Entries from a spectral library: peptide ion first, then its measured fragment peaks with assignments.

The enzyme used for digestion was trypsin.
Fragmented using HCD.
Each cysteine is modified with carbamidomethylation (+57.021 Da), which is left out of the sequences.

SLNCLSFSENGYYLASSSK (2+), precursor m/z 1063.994
173.128,4527 [a2]
184.072,1056
201.124,2895 [b2]
228.135,1511 [internal LN]
234.147,1338 [y2]
246.128,1606
247.085,942 [internal NC-28]
259.825,715
261.157,781
266.147,729
275.081,4517 [internal NC]
297.157,2043 [b3-18]
315.166,2726 [b3]
321.177,2276 [y3]
332.194,2544
343.143,1010 [internal CLS-18]
351.361,753
361.154,1116 [internal CLS]
366.180,1106
384.188,2057
388.165,3072 [internal LNC]
408.212,5508 [y4]
417.213,833
430.172,864
440.162,921
457.186,988 [b4-18]
458.177,1555 [b4-17]
461.230,946 [y5-18]
475.199,4347 [b4]
479.249,7159 [y5]
497.263,999
543.255,1083
546.229,748
560.284,1318 [a5]
568.014,787
588.283,1047 [b5]
592.328,4354 [y6]
640.277,720
755.391,4728 [y7]
918.462,1542 [y8]
975.482,2463 [y9]
1047.510,1070
1089.526,3677 [y10]
1201.565,973
1218.558,2796 [y11]
1288.584,1067 [y12-17]
1305.594,8673 [y12]
1307.626,968
1452.682,4989 [y13]
1521.707,1426 [y14-18]
1522.686,1394 [y14-17]
1539.704,9527 [y14]
1540.704,10000 [y14+i]
1652.783,1930 [y15]
1653.760,2481
1813.780,1004
Certainty: 0.99

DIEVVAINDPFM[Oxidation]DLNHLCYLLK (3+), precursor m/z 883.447
181.897,473
186.168,522
200.140,1586 [internal IN-28]
201.124,10000 [a2]
217.137,441
228.135,959 [internal IN]
229.119,7065 [b2]
229.491,769
256.342,475
260.197,1377 [y2]
270.183,586 [internal VVA]
283.136,566
358.162,9165 [b3]
373.283,711 [y3]
392.176,621
399.226,1456 [internal EVVA]
414.196,697
429.237,917 [a4]
457.228,3860 [b4]
480.186,550
496.235,630
536.345,892 [y4]
556.299,985 [b5]
627.333,825 [b6]
656.417,894
696.367,917
808.415,1434 [y13-64^2]
809.422,1458
840.422,4475 [y13^2]
897.938,547 [y14^2]
898.942,569
923.444,753
946.498,556
954.974,1190
955.456,1680
955.946,693
1012.486,784
1015.513,1017
1047.519,833
1060.563,1185 [y8]
1097.037,934
1207.631,1058
1288.684,872 [y10]
1616.869,743
1679.833,784 [y13]
1680.842,1337 [y13+i]
Certainty: 0.99

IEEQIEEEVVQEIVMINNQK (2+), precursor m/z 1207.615
214.713,967
215.140,1031 [a2]
231.293,989
232.077,1077
240.098,1160 [internal EQ-18]
241.083,1482 [internal EE-18]
243.134,5137 [b2]
258.110,2246 [internal EQ]
259.093,1389 [internal EE]
342.758,984
346.118,1057
354.169,1249 [b3-18]
371.192,1669 [internal EQI]
372.179,2382 [b3]
387.152,1675 [internal EEQ]
389.212,2627 [y3]
417.154,1610
454.231,967
479.358,1055
482.225,1687 [b4-18]
483.211,1240 [b4-17]
486.230,2103 [y4-17]
500.236,5903 [b4]
501.225,1256
503.261,10000 [y4]
582.292,1127
585.327,1127 [a5]
599.313,1378 [y5-17]
613.320,2683 [b5]
616.346,4312 [y5]
629.281,2128
728.345,1034
730.356,1293 [y6-17]
742.366,1163 [b6]
747.382,8018 [y6]
758.326,1201
817.388,1004
829.424,1300 [y7-17]
846.452,5146 [y7]
871.411,1035 [b7]
887.362,1304
959.537,2296 [y8]
1000.458,2751 [b8]
1071.550,1074 [y9-17]
1088.569,2881 [y9]
1099.518,3240 [b9]
1198.588,1814 [b10]
1199.613,2891 [y10-17]
1216.634,3804 [y10]
1315.696,6104 [y11]
1316.718,3301
1366.525,1093
1414.782,2362 [y12]
1456.688,1338
1543.801,2666 [y13]
1600.721,2678
1601.694,1615
1672.859,2388 [y14]
1801.902,3962 [y15]
1884.921,1191
1914.958,1329 [y16]
Certainty: 0.99